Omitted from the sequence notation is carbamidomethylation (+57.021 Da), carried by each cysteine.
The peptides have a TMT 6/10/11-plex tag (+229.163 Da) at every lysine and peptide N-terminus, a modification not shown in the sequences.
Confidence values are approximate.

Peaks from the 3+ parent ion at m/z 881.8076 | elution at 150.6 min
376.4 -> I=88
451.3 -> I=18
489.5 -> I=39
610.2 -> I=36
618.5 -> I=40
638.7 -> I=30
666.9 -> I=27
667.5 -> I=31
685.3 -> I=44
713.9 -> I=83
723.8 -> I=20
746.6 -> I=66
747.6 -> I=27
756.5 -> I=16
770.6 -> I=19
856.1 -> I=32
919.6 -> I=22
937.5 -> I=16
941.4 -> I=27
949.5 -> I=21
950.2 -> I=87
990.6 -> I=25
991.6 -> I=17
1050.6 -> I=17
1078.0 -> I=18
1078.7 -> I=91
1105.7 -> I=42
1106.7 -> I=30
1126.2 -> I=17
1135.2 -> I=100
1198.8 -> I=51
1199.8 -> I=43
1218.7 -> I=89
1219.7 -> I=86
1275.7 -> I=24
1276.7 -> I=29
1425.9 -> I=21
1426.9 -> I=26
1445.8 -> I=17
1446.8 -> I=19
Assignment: APQETYADIGGLD[Dehydrated]NQIQEIK
Probability: 0.85
Mods: dehydration on D13
Elemental formula: C111[13C]8H189N27[15N]2O38
Precursor error: +2.0 ppm
Cleavages seen: 12 of 19
Protein: 26S proteasome regulatory subunit 4 (PSMC1, P62191)
Protein positions: 179-198
Residues the ladder does not order: A1-T5, D13-I16
Ions assigned: 376.4 [y1]; 489.5 [y2]; 618.5 [y3]; 746.6 [y4]; 1198.8 [y8]; 685.3 [y10^2+]; 1425.9 [y11]; 713.9 [y11^2+]; 756.5 [b5]; 919.6 [b6]; 990.6 [b7]; 1105.7 [b8]; 1218.7 [b9]; 1275.7 [b10]; 638.7 [b10^2+]; 666.9 [b11^2+]; 1445.8 [b12]; 723.8 [b12^2+]; 949.5 [b16^2+]; 1078.0 [b18^2+]; 1050.6 [y17-H2O^2+]; 747.6 [y4 isotope]; 991.6 [b7 isotope]; 1106.7 [b8 isotope]; 1199.8 [y8 isotope]; 1219.7 [b9 isotope]; 1446.8 [b12 isotope]

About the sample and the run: Organism(s): Homo sapiens. Recorded for this sample: run type: fraction series; strain: Jurkat; material: cells; health: T-cell acute lymphoblastic leukemia cell line; time: 4 hours; tmt channels: vehicle (DMSO) x3, ALV1 1 µM, ALV2 1 µM; fraction: 17. Digestion: trypsin. Fragment spectra were generated by CID and measured on Orbitrap Fusion Lumos. Fragments were measured at unit resolution, so match them within 0.5 m/z.